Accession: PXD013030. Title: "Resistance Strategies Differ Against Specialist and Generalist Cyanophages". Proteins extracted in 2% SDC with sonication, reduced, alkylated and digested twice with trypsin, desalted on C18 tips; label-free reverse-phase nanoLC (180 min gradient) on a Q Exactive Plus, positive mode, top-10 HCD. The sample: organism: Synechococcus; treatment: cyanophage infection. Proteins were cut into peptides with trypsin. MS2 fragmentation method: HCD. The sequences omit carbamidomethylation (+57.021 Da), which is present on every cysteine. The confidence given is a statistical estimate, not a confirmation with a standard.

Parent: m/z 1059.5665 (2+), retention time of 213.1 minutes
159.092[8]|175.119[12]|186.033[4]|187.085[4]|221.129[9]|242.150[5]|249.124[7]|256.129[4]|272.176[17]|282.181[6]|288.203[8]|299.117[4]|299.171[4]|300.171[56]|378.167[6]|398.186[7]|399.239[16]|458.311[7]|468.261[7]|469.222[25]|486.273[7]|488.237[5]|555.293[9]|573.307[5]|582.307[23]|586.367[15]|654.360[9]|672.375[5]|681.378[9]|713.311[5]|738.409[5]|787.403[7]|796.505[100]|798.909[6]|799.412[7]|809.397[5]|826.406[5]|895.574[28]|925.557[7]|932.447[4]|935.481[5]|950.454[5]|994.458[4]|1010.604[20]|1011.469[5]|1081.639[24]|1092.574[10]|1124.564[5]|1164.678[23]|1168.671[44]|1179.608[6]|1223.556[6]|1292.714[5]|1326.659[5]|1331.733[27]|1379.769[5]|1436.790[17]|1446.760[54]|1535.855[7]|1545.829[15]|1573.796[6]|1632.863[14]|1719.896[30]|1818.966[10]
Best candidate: LWVSSVDYSADVPIGAGILR
Estimated confidence: confident
Lower-ranked matches: none found
PTMs: none
Formula: C97H152N24O29
Theoretical neutral mass: 2117.1157 Da
Error: +1.3 ppm
Share of listed intensity explained: 69%
Bonds covered: 15 of 19
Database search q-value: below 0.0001
Observed mass: 2117.118 Da
Assigned peaks:
  175.119 y1
  288.203 y2
  458.311 y4
  586.367 y6
  796.505 y8
  895.574 y9
  1010.604 y10
  1081.639 y11
  1168.671 y12
  1331.733 y13
  1446.760 y14
  1545.829 y15
  1632.863 y16
  1719.896 y17
  1818.966 y18
  300.171 b2
  399.239 b3
  486.273 b4
  573.307 b5
  672.375 b6
  787.403 b7
  1223.556 b11
  468.261 b4-H2O
  555.293 b5-H2O
  654.360 b6-H2O
  932.447 b8-H2O
  272.176 a2
  242.150 IGA internal
  299.171 IGAG internal
  378.167 VDY internal
  159.092 immonium W